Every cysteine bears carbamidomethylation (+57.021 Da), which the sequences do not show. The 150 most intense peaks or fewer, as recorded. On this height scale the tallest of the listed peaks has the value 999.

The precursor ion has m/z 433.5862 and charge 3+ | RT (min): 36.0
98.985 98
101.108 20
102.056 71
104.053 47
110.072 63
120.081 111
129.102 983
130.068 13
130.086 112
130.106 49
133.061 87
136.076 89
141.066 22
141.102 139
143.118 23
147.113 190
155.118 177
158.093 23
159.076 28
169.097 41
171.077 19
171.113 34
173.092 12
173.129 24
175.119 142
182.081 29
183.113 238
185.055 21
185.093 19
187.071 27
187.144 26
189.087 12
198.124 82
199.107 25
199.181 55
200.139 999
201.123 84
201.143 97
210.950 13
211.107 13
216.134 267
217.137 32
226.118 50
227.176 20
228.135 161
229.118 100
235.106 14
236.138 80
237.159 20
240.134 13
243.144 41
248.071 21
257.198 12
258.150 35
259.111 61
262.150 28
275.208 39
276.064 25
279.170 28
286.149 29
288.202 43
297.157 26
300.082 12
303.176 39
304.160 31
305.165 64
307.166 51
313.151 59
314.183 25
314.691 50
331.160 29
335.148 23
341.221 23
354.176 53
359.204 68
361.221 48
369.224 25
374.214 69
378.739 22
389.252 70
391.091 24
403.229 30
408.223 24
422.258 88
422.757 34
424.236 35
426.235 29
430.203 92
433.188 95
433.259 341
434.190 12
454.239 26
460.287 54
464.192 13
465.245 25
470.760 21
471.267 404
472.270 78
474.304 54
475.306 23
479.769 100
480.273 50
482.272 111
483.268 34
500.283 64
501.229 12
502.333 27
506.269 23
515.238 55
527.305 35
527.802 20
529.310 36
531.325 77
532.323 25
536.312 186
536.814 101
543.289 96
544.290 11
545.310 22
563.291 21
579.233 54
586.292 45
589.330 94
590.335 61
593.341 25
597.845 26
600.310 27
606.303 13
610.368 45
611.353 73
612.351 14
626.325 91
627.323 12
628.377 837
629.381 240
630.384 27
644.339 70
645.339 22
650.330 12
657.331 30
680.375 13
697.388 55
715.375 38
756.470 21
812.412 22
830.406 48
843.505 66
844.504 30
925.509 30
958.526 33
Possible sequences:
1) NILDSKPAANKK (99%)
Modified residues: none
Formula: C56H99N17O18
Precursor error: +1.1 ppm
Intensity explained: 48%
Bond coverage: 10 of 11
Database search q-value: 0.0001
Source protein: Coronin-1C (Coro1c, Q9WUM4)
Residues: 408-419
Organism: Mus musculus
Assigned peaks: 200.14 is a2; 129.10 is y1-H2O; 628.38 is y6; 629.38 is y6 M+1; 147.11 is y1; 536.31 is y10++; 228.14 is b2; 130.09 is y1-NH3; 482.27 is PAANK internal; 536.81 is y10++ M+1; 479.77 is y9++; 201.14 is a2 M+1; 422.26 is y8++; 531.33 is y5; 611.35 is y6-NH3; 389.25 is y3; 843.51 is y8; 313.15 is DSK-H2O internal; 460.29 is y4; 354.18 is PAAN internal; 314.69 is y6++; 480.27 is y9++ M+1; 130.11 is y1-H2O M+1; 275.21 is y2; 527.31 is y10-H2O++; 422.76 is y8++ M+1; 958.53 is y9; 844.50 is y8 M+1; 331.16 is DSK internal; 630.38 is y6 M+2; 532.32 is y5 M+1; 314.18 is ANK internal; 341.22 is b3; 378.74 is y7++; 756.47 is y7; 470.76 is y9-H2O++; 527.80 is y10-H2O++ M+1; 101.11 is K immonium; 612.35 is y6-NH3 M+1; 211.11 is b2-NH3; 240.13 is PAA internal; 257.20 is y2-H2O

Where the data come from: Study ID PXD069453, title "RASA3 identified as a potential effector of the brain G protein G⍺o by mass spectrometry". Sample source (organism): Mus musculus. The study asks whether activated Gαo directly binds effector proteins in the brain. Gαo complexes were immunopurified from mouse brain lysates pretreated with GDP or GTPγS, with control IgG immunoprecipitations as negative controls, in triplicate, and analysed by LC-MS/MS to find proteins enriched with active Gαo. Whole brain lysate pretreated with GDP or GTPγS; anti-Gαo or control IgG crosslinked-bead IP; short SDS-PAGE gel plug, in-gel trypsin digestion; nanoACQUITY UPLC C18, Q Exactive Plus DDA HCD. Enzyme used for proteolysis: trypsin. Measured on Q Exactive Plus.